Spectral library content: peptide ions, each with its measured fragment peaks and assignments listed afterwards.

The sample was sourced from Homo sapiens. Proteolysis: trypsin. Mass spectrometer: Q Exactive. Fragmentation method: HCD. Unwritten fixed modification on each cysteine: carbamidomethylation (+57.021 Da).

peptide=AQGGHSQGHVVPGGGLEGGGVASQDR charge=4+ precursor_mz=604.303
175.121 24.6 = y1
201.125 11.2
269.127 21.9 = PGGG internal
288.206 7.4
302.102 7.4
354.225 10.0
382.212 9.7 = PGGGL internal
418.210 8.5 = y3
430.697 8.0 = b9^2
446.229 9.7
480.228 11.7 = b10^2
487.235 7.3 = y4-H2O
504.249 6.9
505.241 39.2 = y4
509.227 8.9
509.720 7.5
511.258 10.6 = PGGGLE internal
529.764 17.7 = b11^2
554.252 7.0
571.771 13.9
572.280 14.0
576.281 100.0 = y5
582.311 12.2
594.789 7.6
595.287 16.4
595.774 9.6
597.958 7.6
598.289 9.3 = b13-NH3^2
630.837 8.2
631.335 20.1
631.836 25.4
635.309 7.1 = b14^2
655.322 9.7 = y21^3
663.825 56.2 = b15^2
675.343 12.2 = y6
702.370 12.0
703.391 11.1
704.371 6.9
706.371 11.5
719.367 9.1 = y16-H2O^2
720.368 33.4 = b16^2
721.353 8.3
732.373 15.6 = y7
733.362 7.0
734.401 7.0
735.420 13.3
743.402 17.0
773.412 7.9
784.898 12.3 = b17^2
785.386 7.5
789.390 15.7 = y8
792.393 13.7
844.450 8.9
846.418 37.9 = y9
848.400 10.5
860.427 14.1
870.430 23.4 = b20^2
870.907 14.1
959.462 16.6 = b10
975.448 10.0 = y10
992.470 6.9
1007.475 7.1
1058.524 66.1 = b11
1060.521 10.9
Certainty: 99%

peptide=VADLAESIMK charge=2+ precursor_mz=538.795
84.045 13.0 = imm. E-H2O
84.082 24.9 = imm. K-NH3
86.097 100.0 = imm. L/I
88.040 6.7 = imm. D
101.072 13.4
102.056 10.5 = imm. E
104.054 5.4 = imm. M
105.067 11.3
110.072 12.1
120.082 22.8
129.103 26.6 = y1-H2O
130.088 8.3 = y1-NH3
133.062 5.3
136.077 45.9
143.120 24.6 = a2
147.115 18.2 = y1
149.047 8.7
156.079 7.1
159.074 9.0
167.056 11.4
169.134 6.3
171.115 19.0 = b2
175.121 19.8
185.168 6.3
197.131 5.5
199.182 19.3
201.126 19.4
215.142 7.7
227.179 6.2
228.137 6.1
229.121 6.7
243.137 7.4
244.093 11.0
278.158 5.4 = y2
281.054 5.7
283.053 5.7
284.174 6.2
286.143 12.3 = b3
292.134 8.3
299.066 30.7
300.155 5.3
301.064 42.5
312.162 6.4
361.034 6.7
387.275 5.6
417.038 23.7
477.247 7.8
478.269 8.0 = y4
602.375 11.4
603.369 5.2
605.320 5.5
607.315 6.7 = y5
608.345 6.1
668.393 7.0
678.356 14.7 = y6
720.350 7.4
721.404 5.6
742.379 8.2
747.394 5.3
791.447 5.9 = y7
849.383 12.7
906.468 18.8 = y8
907.453 5.7
977.513 11.6 = y9
Certainty: 99%

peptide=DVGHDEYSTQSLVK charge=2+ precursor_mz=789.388
110.073 89.0 = imm. H
129.104 100.0 = y1-H2O
130.088 33.2 = y1-NH3
131.119 21.4
136.077 34.0 = imm. Y
147.114 77.5 = y1
167.094 24.0
175.121 44.2
187.110 31.5 = a2
195.090 38.5
198.091 19.4
216.101 28.6
242.152 33.4
246.184 49.8 = y2
299.180 25.6
370.216 20.1
381.195 35.3 = a4
409.188 39.3 = b4
426.162 24.2
524.219 32.3 = b5
563.337 22.0
601.249 26.7 = b11-H2O^2
620.345 19.8
653.267 27.0 = b6
653.822 51.8 = y11^2
664.823 27.3
675.396 19.4
676.805 28.9
682.341 65.8 = y12^2
683.325 18.7
731.880 19.7 = y13^2
732.361 19.7
762.449 32.9 = y7
771.395 20.4
772.385 34.8
780.402 59.2
780.895 63.9
781.387 38.5
783.382 36.8
794.424 51.9
816.334 24.3 = b7
825.410 28.4
825.900 24.6
860.922 25.0
861.421 34.1
863.445 83.4
896.462 35.3
896.928 32.2
925.511 32.8 = y8
943.546 24.7
948.487 36.5
950.515 48.8
1000.511 26.0
1001.513 37.1
1054.557 37.5 = y9
1110.551 83.2
1129.559 18.7
1169.592 74.4 = y10
1170.565 49.6
1201.502 23.5 = b11-H2O
1209.616 35.1
1219.515 20.9 = b11
1337.684 55.3
1338.668 26.1
Certainty: 99%

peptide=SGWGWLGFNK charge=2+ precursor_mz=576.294
84.082 3.9 = imm. K-NH3
86.097 8.5 = imm. L/I
87.056 1.5 = imm. N
91.267 1.4
104.054 3.1
110.072 1.6
113.415 1.4
117.067 3.8 = a2
120.082 10.8 = imm. F
129.036 1.4
129.104 12.2 = y1-H2O
130.067 9.1
130.088 3.6 = y1-NH3
132.082 3.8
145.062 7.1 = b2
147.079 1.9
147.114 6.7 = y1
157.136 1.2
159.093 100.0 = imm. W
159.138 1.6
170.062 3.0
182.803 1.4
184.075 1.7
187.089 13.8
205.101 1.5 = GF internal
216.117 5.5 = GW-CO internal
226.121 3.4
244.109 14.7 = GW internal
261.158 16.0 = y2
271.102 1.6
286.126 1.8
300.925 1.6
301.133 1.7 = GWG internal
304.134 2.1
319.146 1.5 = GFN internal
331.143 7.0 = b3
343.143 1.5
357.192 2.3
369.186 1.5
385.174 3.8
388.167 9.7 = b4
393.178 1.6
408.230 5.8 = y3
413.162 2.5
414.213 2.0
430.203 2.0
433.211 1.6
448.222 2.5 = y4-NH3
465.250 27.1 = y4
481.753 6.1
482.262 2.7
495.744 1.6 = y8-NH3^2
533.296 5.7
546.262 2.9
561.293 2.5
574.242 2.9 = b5
578.338 20.9 = y5
646.385 4.3
759.468 4.1
764.417 12.5 = y6
765.408 3.8
821.441 44.9 = y7
830.507 3.0
1007.524 3.1 = y8
Certainty: 99%